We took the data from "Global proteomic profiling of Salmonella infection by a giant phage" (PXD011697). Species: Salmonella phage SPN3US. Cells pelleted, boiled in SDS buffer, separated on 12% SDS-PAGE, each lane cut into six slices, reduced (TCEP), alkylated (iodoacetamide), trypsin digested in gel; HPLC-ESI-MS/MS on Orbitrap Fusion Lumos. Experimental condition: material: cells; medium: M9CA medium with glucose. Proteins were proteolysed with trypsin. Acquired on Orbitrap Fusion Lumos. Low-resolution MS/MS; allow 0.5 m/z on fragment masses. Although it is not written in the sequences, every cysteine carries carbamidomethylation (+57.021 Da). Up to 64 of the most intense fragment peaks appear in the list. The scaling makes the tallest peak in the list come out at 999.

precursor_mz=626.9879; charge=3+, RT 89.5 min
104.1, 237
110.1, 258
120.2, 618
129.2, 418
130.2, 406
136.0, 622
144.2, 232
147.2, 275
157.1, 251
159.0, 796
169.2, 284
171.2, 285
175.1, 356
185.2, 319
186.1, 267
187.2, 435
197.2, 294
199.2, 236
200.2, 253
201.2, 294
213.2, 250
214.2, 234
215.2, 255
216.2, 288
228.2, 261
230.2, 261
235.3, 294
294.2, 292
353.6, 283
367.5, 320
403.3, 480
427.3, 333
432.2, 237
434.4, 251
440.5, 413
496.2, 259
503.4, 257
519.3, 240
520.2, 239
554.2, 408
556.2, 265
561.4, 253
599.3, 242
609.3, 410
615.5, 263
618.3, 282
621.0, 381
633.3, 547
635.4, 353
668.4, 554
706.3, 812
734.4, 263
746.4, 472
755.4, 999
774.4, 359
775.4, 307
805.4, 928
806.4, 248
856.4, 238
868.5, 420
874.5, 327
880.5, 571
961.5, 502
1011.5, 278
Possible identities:
  (+26.02)-HLDQDAVLSQLNNVMR (confidence 80%)
  something else (confidence 20%)
Peak annotations:
104.1, 237 imm(M)
110.1, 258 imm(H)
120.2, 618 ?
129.2, 418 ?
130.2, 406 ?
136.0, 622 a1+
144.2, 232 ?
147.2, 275 ?
157.1, 251 y1-H2O+
159.0, 796 ?
169.2, 284 ?
171.2, 285 ?
175.1, 356 y1+
185.2, 319 ?
186.1, 267 ?
187.2, 435 ?
197.2, 294 ?
199.2, 236 ?
200.2, 253 ?
201.2, 294 ?
213.2, 250 ?
214.2, 234 ?
215.2, 255 ?
216.2, 288 ?
228.2, 261 ?
230.2, 261 ?
235.3, 294 ?
294.2, 292 ?
353.6, 283 ?
367.5, 320 ?
403.3, 480 b7++
427.3, 333 ?
432.2, 237 ?
434.4, 251 ?
440.5, 413 ?
496.2, 259 ?
503.4, 257 b9++
519.3, 240 y4+
520.2, 239 ?
554.2, 408 ?
556.2, 265 ?
561.4, 253 ?
599.3, 242 ?
609.3, 410 ?
615.5, 263 ?
618.3, 282 b5-NH3+
621.0, 381 precursor-H2O+++
633.3, 547 y5+
635.4, 353 b5+
668.4, 554 ?
706.3, 812 b6+
734.4, 263 ?
746.4, 472 y6+
755.4, 999 ?
774.4, 359 ?
775.4, 307 ?
805.4, 928 b7+
806.4, 248 b7+ isotope
856.4, 238 y7-H2O+
868.5, 420 ?
874.5, 327 y7+
880.5, 571 ?
961.5, 502 y8+
1011.5, 278 ?